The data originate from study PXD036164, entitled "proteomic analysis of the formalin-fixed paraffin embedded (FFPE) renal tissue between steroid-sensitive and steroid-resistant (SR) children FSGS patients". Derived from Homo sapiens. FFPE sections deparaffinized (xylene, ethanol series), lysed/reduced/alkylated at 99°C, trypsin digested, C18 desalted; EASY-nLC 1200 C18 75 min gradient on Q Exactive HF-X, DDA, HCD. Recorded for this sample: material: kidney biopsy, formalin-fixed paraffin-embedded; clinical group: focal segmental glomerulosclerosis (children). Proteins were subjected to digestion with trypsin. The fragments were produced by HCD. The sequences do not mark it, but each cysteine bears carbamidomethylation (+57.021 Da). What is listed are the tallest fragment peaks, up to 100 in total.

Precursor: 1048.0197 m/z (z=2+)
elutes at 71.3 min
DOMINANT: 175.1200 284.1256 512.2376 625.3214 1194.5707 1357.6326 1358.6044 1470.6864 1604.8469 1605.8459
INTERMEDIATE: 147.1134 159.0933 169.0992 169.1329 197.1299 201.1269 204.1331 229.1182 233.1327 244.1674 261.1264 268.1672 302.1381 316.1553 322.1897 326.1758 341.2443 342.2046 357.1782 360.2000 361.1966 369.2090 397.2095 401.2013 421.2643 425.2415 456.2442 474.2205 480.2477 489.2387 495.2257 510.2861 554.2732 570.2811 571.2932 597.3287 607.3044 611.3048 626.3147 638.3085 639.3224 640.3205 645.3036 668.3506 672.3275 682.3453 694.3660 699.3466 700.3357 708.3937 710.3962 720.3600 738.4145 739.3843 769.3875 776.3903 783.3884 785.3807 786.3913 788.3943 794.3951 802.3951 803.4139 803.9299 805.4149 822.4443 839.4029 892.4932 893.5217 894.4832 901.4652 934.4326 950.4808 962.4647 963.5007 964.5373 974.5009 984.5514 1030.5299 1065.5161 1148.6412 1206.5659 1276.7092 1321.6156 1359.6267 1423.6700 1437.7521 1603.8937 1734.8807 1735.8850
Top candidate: [Formyl]-SLPADILYEDQQCLVFR
Probability: 0.85
Theoretical neutral mass: 2094.0092 Da
Intensity explained: 36%
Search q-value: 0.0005
Species: Homo sapiens
Order not fixed by the main ion series: S1-L2, C13-V15
Peak identities: 175.12 is y1 +R | 322.19 is y2 +F | 694.37 is y5 +CLV | 822.44 is y6 +Q | 950.48 is y7 +Q | 1065.52 is y8 +D | 1194.57 is y9 +E | 1357.63 is y10 +Y | 1470.69 is y11 +L | 229.12 is b2 +[Formyl]-SL | 326.18 is b3 +P | 397.21 is b4 +A | 512.24 is b5 +D | 625.32 is b6 +I | 738.41 is b7 +L | 901.47 is b8 +Y | 805.41 is y6-NH3 | 783.39 is y12-H2O++ | 607.30 is b6-H2O | 201.13 is a2 | 597.33 is a6 | 284.13 is internal PAD | 342.20 is internal DIL